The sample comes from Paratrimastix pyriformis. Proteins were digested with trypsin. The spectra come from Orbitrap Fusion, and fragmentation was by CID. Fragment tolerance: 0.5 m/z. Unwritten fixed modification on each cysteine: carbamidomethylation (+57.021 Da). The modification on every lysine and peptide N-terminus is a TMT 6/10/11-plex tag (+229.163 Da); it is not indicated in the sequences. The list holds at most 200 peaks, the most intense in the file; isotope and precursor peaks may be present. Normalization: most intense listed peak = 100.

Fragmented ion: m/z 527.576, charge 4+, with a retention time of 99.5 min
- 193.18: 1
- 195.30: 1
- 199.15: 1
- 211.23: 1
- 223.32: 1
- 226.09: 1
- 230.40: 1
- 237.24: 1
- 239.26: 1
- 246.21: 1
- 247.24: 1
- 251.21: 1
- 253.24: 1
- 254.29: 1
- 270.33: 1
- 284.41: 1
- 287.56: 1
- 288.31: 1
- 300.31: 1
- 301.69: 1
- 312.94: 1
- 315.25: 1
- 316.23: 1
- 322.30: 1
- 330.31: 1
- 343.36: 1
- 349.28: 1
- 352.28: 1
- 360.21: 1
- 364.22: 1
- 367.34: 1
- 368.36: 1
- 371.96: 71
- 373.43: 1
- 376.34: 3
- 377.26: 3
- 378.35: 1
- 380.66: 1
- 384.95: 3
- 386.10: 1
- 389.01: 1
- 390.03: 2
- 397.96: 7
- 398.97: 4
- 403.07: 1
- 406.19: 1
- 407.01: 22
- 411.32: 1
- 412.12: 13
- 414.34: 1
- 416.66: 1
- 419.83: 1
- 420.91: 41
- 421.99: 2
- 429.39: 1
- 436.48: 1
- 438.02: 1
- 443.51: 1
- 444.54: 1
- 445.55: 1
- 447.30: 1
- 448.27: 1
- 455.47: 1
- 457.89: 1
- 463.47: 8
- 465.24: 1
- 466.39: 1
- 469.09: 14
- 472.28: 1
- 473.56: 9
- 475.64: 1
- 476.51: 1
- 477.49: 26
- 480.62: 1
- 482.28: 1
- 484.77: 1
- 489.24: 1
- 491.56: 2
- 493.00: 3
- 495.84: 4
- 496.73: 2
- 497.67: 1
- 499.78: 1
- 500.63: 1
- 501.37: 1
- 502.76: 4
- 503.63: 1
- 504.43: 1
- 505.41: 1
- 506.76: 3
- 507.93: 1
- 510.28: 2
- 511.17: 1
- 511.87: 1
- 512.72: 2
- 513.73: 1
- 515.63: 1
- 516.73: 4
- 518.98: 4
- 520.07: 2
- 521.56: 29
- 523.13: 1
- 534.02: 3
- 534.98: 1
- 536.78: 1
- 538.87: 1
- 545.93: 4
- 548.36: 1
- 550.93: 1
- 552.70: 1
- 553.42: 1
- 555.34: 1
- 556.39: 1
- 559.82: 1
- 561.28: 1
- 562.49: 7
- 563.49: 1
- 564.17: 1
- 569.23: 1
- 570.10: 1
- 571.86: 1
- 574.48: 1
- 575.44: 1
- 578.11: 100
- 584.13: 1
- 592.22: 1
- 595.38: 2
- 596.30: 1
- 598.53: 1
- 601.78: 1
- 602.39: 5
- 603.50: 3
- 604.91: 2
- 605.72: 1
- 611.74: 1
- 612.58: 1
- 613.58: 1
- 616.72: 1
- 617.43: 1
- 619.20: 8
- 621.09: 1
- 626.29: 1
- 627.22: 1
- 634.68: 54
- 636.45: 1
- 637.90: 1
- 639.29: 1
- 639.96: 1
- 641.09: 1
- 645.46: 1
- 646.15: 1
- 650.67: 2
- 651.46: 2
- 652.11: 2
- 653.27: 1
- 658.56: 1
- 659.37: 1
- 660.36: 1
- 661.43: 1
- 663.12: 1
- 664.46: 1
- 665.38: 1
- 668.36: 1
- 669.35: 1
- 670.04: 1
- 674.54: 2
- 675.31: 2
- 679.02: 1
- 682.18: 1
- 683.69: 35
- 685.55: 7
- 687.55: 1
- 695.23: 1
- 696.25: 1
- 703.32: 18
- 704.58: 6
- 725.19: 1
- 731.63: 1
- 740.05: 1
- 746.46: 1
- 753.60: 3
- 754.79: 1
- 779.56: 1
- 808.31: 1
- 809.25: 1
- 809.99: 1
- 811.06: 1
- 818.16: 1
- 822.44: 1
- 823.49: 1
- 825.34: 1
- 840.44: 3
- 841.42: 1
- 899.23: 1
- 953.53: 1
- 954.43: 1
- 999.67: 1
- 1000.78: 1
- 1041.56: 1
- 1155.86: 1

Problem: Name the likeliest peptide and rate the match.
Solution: FPQTHIIGIEIRPK
Confidence: 0.99

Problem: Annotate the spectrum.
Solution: 371.96 -> y4^2, 634.68 -> y9^2, 420.91 -> b5^2, 683.69 -> b10^2, 521.56 -> y7^2, 477.49 -> b6^2, 703.32 -> b4 or y10^2, 469.09 -> y10^3, 473.56 -> y2, 619.20 -> b9^2, 562.49 -> b8^2, 685.55 -> b4-H2O, 602.39 -> b3, 502.76 -> y11^3, 377.26 -> b1, 493.00 -> y6^2, 534.02 -> b7^2, 376.34 -> y1, 840.44 -> b5, 753.60 -> y11^2, 841.42 -> b5+i, 378.35 -> b1+i

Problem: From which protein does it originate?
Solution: tRNA (guanine-N(7)-)-methyltransferase (PAPYR_2812, A0ABQ8UP76), residues 68 to 81.

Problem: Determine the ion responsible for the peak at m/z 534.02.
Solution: The identity of the m/z 534.02 peak is b7^2: the first 7 residues (FPQTHII), charge 2+.

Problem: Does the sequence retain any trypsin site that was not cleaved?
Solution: None.

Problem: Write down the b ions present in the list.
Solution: b1, b3, b5, b6, b7, b8, b9 and b10.